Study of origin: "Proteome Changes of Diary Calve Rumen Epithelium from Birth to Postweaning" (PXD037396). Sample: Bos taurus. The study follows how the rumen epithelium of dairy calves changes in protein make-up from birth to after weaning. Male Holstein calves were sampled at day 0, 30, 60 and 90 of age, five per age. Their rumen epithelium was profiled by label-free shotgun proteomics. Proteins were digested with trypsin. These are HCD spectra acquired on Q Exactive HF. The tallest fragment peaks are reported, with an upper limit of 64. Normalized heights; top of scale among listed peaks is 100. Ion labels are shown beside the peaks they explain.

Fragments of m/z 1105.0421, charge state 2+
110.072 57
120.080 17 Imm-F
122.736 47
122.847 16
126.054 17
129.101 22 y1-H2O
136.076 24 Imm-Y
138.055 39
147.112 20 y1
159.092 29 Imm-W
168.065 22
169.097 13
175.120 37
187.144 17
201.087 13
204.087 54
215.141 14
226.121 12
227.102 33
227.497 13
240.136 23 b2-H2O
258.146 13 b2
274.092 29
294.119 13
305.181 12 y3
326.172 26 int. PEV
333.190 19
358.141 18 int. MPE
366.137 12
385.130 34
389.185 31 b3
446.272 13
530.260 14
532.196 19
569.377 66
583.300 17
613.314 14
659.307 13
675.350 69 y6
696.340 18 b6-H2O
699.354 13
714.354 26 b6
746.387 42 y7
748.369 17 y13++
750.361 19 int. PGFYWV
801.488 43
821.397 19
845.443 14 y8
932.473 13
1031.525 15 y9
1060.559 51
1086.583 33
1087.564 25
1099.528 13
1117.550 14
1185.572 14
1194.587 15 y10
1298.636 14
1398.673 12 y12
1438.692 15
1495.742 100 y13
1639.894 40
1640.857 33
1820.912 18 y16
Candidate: EKMPEVPGFYWVAPC[Carbamidomethyl]ISAK [confident, 99%]
Formula: C103H153N23O27S2 | Calculated monoisotopic mass: 2208.0748 Da | Error: -2.3 ppm | Neutral mass: 2208.070 Da | Residues whose order the peaks leave open: E1-K2, P4-V6, G8-F9, P14-I16, S17-A18